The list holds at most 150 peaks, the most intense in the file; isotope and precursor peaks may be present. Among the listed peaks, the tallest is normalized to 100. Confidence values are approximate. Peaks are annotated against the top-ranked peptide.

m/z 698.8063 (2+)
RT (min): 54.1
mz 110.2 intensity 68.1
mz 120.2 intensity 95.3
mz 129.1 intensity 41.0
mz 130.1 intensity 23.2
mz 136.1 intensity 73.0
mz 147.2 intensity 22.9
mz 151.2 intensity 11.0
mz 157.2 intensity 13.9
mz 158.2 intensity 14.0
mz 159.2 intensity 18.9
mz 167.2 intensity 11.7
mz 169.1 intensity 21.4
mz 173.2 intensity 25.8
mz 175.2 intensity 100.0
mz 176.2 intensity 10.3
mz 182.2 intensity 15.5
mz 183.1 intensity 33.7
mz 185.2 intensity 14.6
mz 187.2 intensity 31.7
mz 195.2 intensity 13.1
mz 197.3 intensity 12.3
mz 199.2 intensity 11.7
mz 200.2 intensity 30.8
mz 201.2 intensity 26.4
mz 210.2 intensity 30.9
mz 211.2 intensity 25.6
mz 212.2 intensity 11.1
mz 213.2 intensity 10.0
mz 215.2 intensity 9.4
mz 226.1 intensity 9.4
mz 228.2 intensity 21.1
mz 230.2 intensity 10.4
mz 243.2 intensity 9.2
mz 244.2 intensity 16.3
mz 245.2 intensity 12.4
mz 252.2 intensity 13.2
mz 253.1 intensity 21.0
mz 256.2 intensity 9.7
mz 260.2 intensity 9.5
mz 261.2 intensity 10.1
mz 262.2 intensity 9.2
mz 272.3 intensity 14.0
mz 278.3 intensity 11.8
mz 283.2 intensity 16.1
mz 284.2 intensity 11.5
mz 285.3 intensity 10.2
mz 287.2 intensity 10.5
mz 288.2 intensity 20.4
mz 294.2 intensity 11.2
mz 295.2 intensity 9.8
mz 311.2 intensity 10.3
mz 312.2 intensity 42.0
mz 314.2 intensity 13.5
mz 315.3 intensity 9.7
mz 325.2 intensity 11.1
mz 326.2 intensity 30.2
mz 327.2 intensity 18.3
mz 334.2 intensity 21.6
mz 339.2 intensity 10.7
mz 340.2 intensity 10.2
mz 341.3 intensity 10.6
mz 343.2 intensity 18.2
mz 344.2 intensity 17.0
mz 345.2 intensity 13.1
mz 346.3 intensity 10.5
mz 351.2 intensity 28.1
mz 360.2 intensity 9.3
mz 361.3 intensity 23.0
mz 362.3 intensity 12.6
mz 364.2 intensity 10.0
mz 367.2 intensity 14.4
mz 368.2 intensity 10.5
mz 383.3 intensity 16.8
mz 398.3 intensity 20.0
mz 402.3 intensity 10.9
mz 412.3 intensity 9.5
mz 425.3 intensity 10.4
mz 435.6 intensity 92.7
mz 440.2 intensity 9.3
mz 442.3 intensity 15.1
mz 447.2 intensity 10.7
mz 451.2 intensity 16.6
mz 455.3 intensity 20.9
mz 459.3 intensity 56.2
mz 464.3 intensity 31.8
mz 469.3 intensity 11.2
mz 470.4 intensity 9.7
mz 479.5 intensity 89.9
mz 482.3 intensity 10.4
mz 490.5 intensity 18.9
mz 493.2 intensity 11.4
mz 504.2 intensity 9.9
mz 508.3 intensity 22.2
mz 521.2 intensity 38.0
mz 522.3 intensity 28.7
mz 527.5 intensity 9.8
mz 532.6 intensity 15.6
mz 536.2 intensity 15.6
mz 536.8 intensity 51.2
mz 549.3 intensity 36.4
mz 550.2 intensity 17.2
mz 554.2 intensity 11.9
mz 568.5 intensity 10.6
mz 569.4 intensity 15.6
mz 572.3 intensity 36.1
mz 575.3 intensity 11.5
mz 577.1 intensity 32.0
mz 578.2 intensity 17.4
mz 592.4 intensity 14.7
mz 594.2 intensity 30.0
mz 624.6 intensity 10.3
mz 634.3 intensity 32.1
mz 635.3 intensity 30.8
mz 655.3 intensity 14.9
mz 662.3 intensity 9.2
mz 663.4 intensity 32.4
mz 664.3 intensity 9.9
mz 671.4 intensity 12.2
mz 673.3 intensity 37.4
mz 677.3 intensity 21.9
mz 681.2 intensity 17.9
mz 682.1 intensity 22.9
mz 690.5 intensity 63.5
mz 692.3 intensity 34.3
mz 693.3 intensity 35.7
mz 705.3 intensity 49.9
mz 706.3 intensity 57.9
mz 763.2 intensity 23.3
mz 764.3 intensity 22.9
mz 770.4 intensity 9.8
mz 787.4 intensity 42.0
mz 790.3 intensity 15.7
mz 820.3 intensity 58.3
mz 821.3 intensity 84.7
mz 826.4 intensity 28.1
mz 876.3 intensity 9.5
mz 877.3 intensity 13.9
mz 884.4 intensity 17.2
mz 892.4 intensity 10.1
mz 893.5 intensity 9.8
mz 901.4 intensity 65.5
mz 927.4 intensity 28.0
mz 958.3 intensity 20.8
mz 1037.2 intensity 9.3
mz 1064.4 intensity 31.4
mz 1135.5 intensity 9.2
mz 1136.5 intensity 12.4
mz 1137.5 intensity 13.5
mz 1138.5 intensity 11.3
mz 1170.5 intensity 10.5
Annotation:
175.2  y1
361.3  y2
521.2  y3
634.3  y4
705.3  y5
820.3  y6
594.2  y10^2
326.2  b3
383.3  b4
440.2  b5
577.1  b6
692.3  b7
763.2  b8
876.3  b9
343.2  y2-H2O
504.2  y3-NH3
183.1  a2
110.2  imm(H)
159.2  imm(W)
Sequences that fit: {"[-17.0265]-QVDGGHDALC[+57.0215]WR": 0.99}
Calculated monoisotopic mass: 1395.5990 Da
Precursor mass error: -0.7 ppm
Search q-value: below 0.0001
Precursor neutral mass: 1395.598 Da
Order taken from the database: Q1-V2

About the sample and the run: Organism(s): Salmonella phage SPN3US. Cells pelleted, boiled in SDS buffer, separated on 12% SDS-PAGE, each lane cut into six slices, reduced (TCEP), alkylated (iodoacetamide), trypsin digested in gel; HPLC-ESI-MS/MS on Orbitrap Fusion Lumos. Protein cleavage by trypsin. The data come from Orbitrap Fusion Lumos. MS2 resolution: low (0.5 m/z tolerance).